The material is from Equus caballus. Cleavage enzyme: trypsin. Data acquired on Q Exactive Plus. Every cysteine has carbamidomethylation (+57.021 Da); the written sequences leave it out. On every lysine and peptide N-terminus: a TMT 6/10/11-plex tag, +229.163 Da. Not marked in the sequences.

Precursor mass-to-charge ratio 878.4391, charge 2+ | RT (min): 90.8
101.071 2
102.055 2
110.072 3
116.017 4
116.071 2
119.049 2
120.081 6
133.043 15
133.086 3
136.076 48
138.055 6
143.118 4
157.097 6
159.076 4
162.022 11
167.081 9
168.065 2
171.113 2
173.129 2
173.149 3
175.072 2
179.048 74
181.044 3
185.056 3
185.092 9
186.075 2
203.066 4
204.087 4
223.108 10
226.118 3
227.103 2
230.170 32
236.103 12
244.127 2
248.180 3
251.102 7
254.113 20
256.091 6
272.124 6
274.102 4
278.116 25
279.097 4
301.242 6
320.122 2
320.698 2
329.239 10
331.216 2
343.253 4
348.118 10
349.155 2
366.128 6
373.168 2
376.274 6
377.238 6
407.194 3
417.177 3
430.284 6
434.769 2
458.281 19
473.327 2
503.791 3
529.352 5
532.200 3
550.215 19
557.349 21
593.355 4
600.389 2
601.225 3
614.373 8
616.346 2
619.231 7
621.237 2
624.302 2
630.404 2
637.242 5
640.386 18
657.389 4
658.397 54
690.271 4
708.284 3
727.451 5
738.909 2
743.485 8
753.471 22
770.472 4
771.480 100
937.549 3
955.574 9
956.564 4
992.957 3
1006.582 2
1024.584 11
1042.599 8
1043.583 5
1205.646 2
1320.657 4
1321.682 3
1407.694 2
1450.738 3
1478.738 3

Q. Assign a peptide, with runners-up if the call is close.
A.
- VEVTLPSSYDSAVC [confident]

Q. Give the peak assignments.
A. y1+ (179.048), y2+ (278.116), y3+ (349.155), b1+ (329.239), b2+ (458.281), b3+ (557.349), b4+ (658.397), b5+ (771.480), b7+ (955.574), b8+ (1042.599), b4-H2O+ (640.386), b5-H2O+ (753.471), b7-H2O+ (937.549), b8-H2O+ (1024.584), a1+ (301.242), a2+ (430.284), a3+ (529.352), a4+ (630.404), a5+ (743.485), int. AV-CO (143.118), int. PS-CO (157.097), int. SA (159.076), int. PS-H2O (167.081), int. AV (171.113), int. SS (175.072), int. DS-H2O (185.056), int. PS (185.092), int. DS (203.066), int. SY-CO (223.108), int. SY (251.102), int. PSS-H2O (254.113), int. DSA-H2O (256.091), int. PSS (272.124), int. DSA (274.102), int. YD (279.097), int. SYD-H2O (348.118), int. SYD (366.128), int. PSSYD (550.215), int. PSSYDS (637.242), immonium E (102.055), immonium C(cam) (133.043), immonium Y (136.076), intact tag (230.170)

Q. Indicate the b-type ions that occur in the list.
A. b1, b2, b3, b4, b5, b7 and b8.

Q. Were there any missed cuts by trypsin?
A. It has none.

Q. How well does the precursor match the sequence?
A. Theory gives m/z 878.4373; the error is then +2.1 ppm.